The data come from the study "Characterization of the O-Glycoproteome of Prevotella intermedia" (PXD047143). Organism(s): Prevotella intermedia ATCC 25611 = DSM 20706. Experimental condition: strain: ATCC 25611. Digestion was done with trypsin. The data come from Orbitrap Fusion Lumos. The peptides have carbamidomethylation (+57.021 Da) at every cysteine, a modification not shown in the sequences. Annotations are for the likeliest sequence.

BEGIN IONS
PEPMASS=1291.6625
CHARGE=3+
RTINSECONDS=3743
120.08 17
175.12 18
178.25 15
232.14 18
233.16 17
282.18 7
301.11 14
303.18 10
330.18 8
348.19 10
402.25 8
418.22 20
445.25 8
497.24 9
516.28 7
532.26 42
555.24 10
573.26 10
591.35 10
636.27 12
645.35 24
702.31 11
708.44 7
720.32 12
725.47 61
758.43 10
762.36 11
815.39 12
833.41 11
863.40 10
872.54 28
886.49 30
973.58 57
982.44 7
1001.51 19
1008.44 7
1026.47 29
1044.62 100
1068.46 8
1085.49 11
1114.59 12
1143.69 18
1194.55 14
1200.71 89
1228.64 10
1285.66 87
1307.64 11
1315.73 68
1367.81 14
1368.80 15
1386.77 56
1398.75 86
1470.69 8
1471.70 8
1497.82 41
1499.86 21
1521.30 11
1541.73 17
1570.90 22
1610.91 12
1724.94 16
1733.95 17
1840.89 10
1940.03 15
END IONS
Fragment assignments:
  120.08 imm(F)
  175.12 y1+
  233.16 a2+
  282.18 int PAL
  303.18 y2+
  330.18 b3-H2O+
  348.19 b3+
  402.25 y3+
  445.25 int YPAL
  497.24 int PNGDI
  516.28 int PALYA
  573.26 b6-H2O+
  702.31 b7-H2O+
  708.44 y6-NH3+
  720.32 b7+
  725.47 y6+
  815.39 b8-H2O+
  833.41 b8+
  872.54 y7+
  973.58 y8+
  1044.62 y9+
  1143.69 y10+
  1200.71 y11+
  1285.66 precursor-H2O+++
  1315.73 y12+
  1386.77 y13+
  1499.86 y14+
  1570.90 y15+
  1733.95 y16+
Peptide: FLSAGDELPNGDIQHTYPALYALADGVATFPILVQR
Probability correct: 90%
Monoisotopic mass: 3871.9785 Da | Mass error: -3.3 ppm | Residues the ladder does not order: F1-S3, A4-E7, P9-L20, P31-L33